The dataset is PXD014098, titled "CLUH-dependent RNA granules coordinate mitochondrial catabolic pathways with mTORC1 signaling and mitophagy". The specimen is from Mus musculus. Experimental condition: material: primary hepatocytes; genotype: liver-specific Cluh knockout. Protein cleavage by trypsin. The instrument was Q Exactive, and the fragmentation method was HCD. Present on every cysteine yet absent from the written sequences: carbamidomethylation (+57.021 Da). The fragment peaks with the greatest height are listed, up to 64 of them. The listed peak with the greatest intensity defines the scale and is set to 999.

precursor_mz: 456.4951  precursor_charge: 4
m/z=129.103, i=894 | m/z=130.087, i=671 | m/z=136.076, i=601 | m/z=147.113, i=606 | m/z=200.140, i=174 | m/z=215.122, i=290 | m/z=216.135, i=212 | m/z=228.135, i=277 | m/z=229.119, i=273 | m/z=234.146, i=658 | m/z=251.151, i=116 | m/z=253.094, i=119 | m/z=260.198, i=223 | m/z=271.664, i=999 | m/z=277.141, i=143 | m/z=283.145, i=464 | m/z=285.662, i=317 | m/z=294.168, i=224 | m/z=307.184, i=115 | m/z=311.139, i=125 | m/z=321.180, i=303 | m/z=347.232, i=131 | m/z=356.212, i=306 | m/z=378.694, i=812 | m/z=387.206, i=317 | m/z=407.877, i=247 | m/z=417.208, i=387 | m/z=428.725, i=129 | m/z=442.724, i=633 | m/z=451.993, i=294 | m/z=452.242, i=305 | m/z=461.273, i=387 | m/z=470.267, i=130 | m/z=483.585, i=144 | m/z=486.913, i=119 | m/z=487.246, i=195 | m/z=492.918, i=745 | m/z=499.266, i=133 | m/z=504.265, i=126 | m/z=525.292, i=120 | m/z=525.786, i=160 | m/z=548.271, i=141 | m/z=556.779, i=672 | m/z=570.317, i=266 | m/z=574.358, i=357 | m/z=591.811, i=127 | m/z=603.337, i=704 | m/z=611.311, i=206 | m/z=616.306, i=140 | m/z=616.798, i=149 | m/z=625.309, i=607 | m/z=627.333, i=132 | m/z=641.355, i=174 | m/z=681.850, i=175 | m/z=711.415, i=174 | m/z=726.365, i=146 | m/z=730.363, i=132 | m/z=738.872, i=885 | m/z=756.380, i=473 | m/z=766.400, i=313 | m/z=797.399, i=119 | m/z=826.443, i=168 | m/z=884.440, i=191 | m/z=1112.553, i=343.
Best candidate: HRYIADQLDHLNISK
Confidence: 0.99
Chemical formula: C80H127N25O24 | Calculated monoisotopic mass: 1821.9486 Da | Backbone bonds with an ion: 13 of 14 | From protein: Large ribosomal subunit protein mL63 (Mrpl57, Q9CQF8) | Location: 85-99 | Taxon: Mus musculus | Measured neutral mass: 1821.951 Da
Labelled peaks: 129.103 = y1-H2O | 738.872 = b12^2+ | 378.694 = b6^2+ | 492.918 = b12^3+ | 556.779 = b9^2+ | 130.087 = y1-NH3 | 234.146 = y2 | 442.724 = b7^2+ | 625.309 = b10^2+ | 147.113 = y1 | 136.076 = immonium Y | 756.380 = b6 | 461.273 = y4 | 417.208 = b10^3+ | 574.358 = y5 | 1112.553 = b9 | 285.662 = b4^2+ | 356.212 = y6^2+ | 452.242 = prec-NH3^4+ | 321.180 = b5^2+ | 451.993 = prec-H2O^4+ | 228.135 = LN internal | 229.119 = b3^2+ | 570.317 = b4 | 294.168 = b2 | 216.135 = y2-H2O | 884.440 = b7 | 681.850 = b11^2+ | 711.415 = y6 | 200.140 = LN-CO internal | 641.355 = b5 | 826.443 = y7 | 525.786 = y9-NH3^2+ | 616.798 = b10-NH3^2+ | 277.141 = b2-NH3 | 548.271 = b9-NH3^2+ | 616.306 = b10-H2O^2+ | 499.266 = b8^2+ | 627.333 = y11^2+ | 730.363 = b12-NH3^2+ | 347.232 = y3 | 470.267 = y8^2+ | 591.811 = y10^2+ | 525.292 = y9-H2O^2+ | 253.094 = DH internal | 251.151 = HL internal